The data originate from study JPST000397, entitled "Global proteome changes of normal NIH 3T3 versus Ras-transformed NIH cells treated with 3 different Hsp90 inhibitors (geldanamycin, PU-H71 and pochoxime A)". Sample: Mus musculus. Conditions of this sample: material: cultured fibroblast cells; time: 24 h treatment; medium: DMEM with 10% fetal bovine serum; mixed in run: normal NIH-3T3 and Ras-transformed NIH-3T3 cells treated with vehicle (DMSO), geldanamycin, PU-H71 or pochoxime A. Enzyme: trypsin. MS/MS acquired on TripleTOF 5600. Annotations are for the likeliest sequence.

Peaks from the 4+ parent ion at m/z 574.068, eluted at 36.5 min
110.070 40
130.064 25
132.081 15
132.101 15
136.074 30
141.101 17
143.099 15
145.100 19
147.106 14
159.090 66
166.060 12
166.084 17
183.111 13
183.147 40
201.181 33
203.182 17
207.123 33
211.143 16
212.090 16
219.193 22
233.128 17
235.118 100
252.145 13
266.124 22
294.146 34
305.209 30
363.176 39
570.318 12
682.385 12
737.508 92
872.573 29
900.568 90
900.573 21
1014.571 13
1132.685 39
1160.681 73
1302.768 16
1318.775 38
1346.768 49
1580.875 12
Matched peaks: 132.101 = y1 +L | 737.508 = b1 +[+304.2054]-K[+304.2054] | 900.573 = b2 +Y | 1160.681 = b4 +PY | 1346.768 = b5 +W | 1580.875 = b7 +PH | 570.318 = b8 3+ +Q | 872.573 = a2 | 1132.685 = a4 | 1318.775 = a5 | 363.176 = PHQ internal | 110.070 = Imm-H | 136.074 = Imm-Y | 159.090 = Imm-W | 305.209 = cleaved tag
Sequence: [+304.2054]-K[+304.2054]YPYWPHQPIENL, very strong
PTMs: an iTRAQ 8-plex tag on the N-terminus and an iTRAQ 8-plex tag on K1; Theoretical neutral mass: 2292.2516 Da; Bonds covered: 7 of 12; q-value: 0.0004; Protein match: ATP synthase peripheral stalk subunit d, mitochondrial (Atp5pd, Q9DCX2); Observed mass: 2292.243 Da; Order taken from the database: P3-Y4, P6-H7, P9-N12